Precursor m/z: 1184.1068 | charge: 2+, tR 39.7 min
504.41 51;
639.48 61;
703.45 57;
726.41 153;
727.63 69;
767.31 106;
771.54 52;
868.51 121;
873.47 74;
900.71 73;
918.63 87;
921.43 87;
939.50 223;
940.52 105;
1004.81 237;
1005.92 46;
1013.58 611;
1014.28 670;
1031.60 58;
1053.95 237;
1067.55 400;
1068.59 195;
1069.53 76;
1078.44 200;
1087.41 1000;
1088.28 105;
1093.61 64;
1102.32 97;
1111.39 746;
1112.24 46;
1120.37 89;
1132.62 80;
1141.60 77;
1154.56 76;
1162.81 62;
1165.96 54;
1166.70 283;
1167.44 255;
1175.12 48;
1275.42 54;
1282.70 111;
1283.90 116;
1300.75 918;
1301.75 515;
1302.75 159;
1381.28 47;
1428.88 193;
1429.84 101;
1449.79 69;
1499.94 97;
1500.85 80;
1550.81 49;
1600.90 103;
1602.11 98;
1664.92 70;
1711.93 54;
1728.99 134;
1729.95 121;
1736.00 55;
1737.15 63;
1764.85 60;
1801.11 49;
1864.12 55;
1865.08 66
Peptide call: GHFPEAGATAKPATLTNAQLEDK
Probability correct: 0.99
Modified residues: none | Elemental formula: C103H163N29O35 | Explained intensity: 67% | Backbone bonds with an ion: 14 of 22 | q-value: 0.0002 | Neutral mass: 2366.199 Da | Order not shown by the fragments: G1-H2, F3-A6, G7-A8, P12-A13, L20-D22
Fragment annotation:
y4+: 504.41
b6+: 639.48
y6+: 703.45
b8+: 767.31
b9+: 868.51
y8+: 918.63
b10-H2O+: 921.43
b10+: 939.50
b10+ isotope: 940.52
y20-H2O++: 1004.81
y20++ or y9-H2O+: 1013.58
y9+: 1031.60
b11+: 1067.55
b11+ isotope: 1068.59
y21++: 1087.41
b22++: 1111.39
y10+: 1132.62
prec-H2O++: 1175.12
y12-H2O+: 1282.70
y12+: 1300.75
y12+ isotope: 1301.75
y13+: 1428.88
y13+ isotope: 1429.84
b15+: 1449.79
y14+: 1499.94
y14+ isotope: 1500.85
b16+: 1550.81
y15+: 1600.90
b17+: 1664.92
y17-NH3+: 1711.93
y17+: 1728.99
y17+ isotope: 1729.95
b18+: 1736.00
b18+ isotope: 1737.15
b19+: 1864.12
b19+ isotope: 1865.08

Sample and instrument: The sample was taken from Acidithiobacillus caldus. The sample: strain: DSM 8584; genome: GCF_000175575.2; setting: axenic continuous culture, 38 °C; medium: Mackintosh basal salt medium with 5 mM potassium tetrathionate, pH 2.0. Protein cleavage by trypsin. The instrument was LTQ Orbitrap Elite, and the fragmentation method was CID. Low-resolution MS/MS; allow 0.5 m/z on fragment masses.